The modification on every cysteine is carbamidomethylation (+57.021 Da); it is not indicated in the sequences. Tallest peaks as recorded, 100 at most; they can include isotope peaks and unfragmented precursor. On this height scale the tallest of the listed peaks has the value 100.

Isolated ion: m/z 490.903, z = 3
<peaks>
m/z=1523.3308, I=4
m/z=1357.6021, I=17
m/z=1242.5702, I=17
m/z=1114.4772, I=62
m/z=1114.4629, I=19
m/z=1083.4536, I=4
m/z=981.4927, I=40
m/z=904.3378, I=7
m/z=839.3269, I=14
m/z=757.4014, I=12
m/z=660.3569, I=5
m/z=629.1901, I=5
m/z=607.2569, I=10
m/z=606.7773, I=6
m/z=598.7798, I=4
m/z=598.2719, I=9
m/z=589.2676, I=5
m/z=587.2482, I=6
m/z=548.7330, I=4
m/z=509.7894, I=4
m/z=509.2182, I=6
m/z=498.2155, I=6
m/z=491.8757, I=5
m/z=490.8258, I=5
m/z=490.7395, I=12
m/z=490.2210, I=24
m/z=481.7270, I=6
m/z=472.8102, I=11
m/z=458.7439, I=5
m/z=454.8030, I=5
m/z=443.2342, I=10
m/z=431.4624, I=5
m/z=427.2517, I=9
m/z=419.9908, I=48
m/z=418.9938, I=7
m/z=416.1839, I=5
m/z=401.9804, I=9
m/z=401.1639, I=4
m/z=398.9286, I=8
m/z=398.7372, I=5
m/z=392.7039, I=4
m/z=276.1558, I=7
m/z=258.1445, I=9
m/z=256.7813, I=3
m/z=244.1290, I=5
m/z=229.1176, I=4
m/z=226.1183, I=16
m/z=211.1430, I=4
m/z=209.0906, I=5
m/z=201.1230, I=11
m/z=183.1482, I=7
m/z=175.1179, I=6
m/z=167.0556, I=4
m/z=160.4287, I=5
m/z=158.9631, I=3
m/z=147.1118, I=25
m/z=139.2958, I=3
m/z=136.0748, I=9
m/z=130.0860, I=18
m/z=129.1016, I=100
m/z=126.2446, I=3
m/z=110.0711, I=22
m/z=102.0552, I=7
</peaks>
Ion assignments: 147.1118 -> y1+, 276.1558 -> y2+, 607.2569 -> y5+, 904.3378 -> y7+, 509.2182 -> y8++, 1114.4772 -> y9+, 1242.5702 -> y10+, 1357.6021 -> y11+, 229.1176 -> b2+, 598.2719 -> b10++, 129.1016 -> y1-H2O+, 130.0860 -> y1-NH3+, 258.1445 -> y2-H2O+, 548.7330 -> y9-H2O++, 589.2676 -> b10-H2O++, 201.1230 -> a2+, 102.0552 -> Imm-E, 110.0711 -> Imm-H
Sequence: IDKPLCHSEDEK (prob. 0.99)
Matched intensity: 47% | Bonds covered: 8 of 11 | Protein match: Stromal interaction molecule 1 (STIM1, Q13586) | Residues: 51-62 | Protein's organism: Homo sapiens | Neutral mass: 1469.687 Da

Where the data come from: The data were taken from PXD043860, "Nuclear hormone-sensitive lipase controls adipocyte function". Sample: Homo sapiens. Digestion enzyme: trypsin. The instrument in this experiment was Q Exactive. Processing: isotope clusters collapsed and converted to charge 1; other peaks left as measured.